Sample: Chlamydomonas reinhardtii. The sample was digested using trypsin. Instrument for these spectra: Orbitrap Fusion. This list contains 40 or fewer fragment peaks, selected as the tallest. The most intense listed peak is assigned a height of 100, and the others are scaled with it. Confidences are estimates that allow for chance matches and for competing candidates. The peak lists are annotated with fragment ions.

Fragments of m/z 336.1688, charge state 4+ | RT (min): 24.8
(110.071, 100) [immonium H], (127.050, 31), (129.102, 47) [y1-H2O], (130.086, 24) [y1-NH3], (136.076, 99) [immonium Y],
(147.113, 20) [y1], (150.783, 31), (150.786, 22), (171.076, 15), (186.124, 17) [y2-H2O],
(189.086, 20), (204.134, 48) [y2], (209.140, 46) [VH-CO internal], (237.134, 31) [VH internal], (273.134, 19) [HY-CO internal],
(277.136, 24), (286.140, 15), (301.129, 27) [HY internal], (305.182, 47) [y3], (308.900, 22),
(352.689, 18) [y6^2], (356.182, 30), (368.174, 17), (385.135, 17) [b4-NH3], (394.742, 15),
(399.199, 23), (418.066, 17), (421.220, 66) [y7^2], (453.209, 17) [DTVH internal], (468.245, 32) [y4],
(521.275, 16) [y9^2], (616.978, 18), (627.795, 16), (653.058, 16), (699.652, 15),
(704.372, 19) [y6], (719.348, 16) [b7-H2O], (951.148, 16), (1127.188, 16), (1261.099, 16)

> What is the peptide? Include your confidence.
QGDTVHVHYTGK
P(correct): 99%
Runners-up: none close

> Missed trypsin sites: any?
There are none.

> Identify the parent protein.
peptidylprolyl isomerase (CHLRE_11g479050v5, A8J746), residues 52 to 63.

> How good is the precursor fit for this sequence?
Calc. m/z 336.1691, error -0.9 ppm.